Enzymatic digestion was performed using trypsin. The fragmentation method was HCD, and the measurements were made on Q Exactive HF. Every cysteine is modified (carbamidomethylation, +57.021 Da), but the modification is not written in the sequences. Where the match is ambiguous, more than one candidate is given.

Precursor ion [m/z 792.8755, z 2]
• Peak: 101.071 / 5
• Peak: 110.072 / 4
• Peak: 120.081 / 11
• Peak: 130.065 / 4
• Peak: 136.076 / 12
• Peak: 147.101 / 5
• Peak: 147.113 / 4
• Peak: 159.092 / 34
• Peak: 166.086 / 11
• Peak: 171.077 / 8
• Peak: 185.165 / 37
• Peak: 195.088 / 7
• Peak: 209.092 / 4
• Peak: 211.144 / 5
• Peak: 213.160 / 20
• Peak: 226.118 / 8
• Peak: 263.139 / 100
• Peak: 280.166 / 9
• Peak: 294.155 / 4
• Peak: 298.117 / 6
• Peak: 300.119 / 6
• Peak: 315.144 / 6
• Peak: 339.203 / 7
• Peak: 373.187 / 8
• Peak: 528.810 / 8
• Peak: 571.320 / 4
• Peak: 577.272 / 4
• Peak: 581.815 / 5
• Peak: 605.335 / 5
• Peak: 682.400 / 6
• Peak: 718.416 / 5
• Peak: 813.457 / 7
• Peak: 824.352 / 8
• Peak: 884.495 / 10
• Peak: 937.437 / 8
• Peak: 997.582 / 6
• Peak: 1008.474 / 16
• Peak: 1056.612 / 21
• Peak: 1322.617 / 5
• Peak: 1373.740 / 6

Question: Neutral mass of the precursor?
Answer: 1583.736 Da, obtained as 2 × (m/z − 1.00728).

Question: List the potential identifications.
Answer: GHVDSVNDLAWQPF, 0.99

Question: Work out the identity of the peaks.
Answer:
| m/z | ion |
|---|---|
| 263.14 | y2 |
| 159.09 | immonium W |
| 1008.47 | b10 |
| 120.08 | immonium F |
| 166.09 | y1 |
| 824.35 | b8 |
| 373.19 | y3-H2O |
| 937.44 | b9 |
| 226.12 | int(QP) |
| 195.09 | b2 |
| 315.14 | int(WQ) |
| 1322.62 | b12 |
| 101.07 | immonium Q |
| 577.27 | y4 |
| 110.07 | immonium H |
| 294.16 | b3 |

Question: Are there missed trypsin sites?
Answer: No missed sites.

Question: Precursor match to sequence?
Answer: Against the calculated m/z of 792.8757, the error is -0.3 ppm.

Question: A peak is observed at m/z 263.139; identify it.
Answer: The peak at m/z 263.139 is y2: the last 2 residues (PF), charge 1+.